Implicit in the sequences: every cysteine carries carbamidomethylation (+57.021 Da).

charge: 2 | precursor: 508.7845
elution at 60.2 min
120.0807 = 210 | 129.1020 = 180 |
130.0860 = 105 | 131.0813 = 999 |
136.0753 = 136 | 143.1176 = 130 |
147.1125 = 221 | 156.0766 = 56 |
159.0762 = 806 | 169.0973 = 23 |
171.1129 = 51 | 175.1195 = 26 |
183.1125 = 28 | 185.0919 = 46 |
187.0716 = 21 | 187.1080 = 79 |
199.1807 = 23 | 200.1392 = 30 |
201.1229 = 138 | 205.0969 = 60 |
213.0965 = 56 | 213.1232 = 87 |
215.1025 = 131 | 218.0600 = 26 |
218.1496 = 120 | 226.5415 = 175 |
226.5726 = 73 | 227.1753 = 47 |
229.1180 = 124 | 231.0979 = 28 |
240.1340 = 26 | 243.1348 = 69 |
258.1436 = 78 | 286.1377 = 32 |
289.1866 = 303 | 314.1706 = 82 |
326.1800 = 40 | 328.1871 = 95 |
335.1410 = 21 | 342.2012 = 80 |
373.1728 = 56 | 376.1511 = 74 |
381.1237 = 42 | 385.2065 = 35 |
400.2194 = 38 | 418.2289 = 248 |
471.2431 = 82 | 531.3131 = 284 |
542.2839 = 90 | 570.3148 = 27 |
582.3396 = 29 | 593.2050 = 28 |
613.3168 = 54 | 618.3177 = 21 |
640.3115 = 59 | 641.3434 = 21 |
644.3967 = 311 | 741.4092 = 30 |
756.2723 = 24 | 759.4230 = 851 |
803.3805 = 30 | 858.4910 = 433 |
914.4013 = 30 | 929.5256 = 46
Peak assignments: y1-H2O = 129.1020, y1-NH3 = 130.0860, a2 = 131.0813, AV-CO internal = 143.1176, y1 = 147.1125, b2 = 159.0762, AV internal = 171.1129, VD-CO internal = 187.1080, LL-CO internal = 199.1807, y2-H2O = 200.1392, y2-NH3 = 201.1229, VD internal = 215.1025, y2 = 218.1496, LL internal = 227.1753, DL internal = 229.1180, b3-H2O = 240.1340, LE internal = 243.1348, b3 = 258.1436, AVD internal = 286.1377, y3 = 289.1866, LEA internal = 314.1706, VDL internal = 328.1871, DLL internal = 342.2012, b4 = 373.1728, LEAA internal = 385.2065, y4-H2O = 400.2194, y4 = 418.2289, DLLE internal = 471.2431, y5 = 531.3131, y6 = 644.3967, y7-H2O = 741.4092, y7 = 759.4230, y8 = 858.4910, y9 = 929.5256
Interpretation: SAVDLLEAAK
Reliability: near certain
Formula: C44H77N11O16
Error: -0.5 ppm
Bonds covered: 9 of 9

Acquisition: The sample was sourced from Fervidobacterium pennivorans DSM 9078. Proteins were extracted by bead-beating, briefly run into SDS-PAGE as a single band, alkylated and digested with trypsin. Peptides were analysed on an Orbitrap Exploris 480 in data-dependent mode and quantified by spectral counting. Conditions of this sample: strain: DSM 9078; genome: CP003260. The enzyme used for digestion was trypsin. Instrument used: Orbitrap Exploris 480.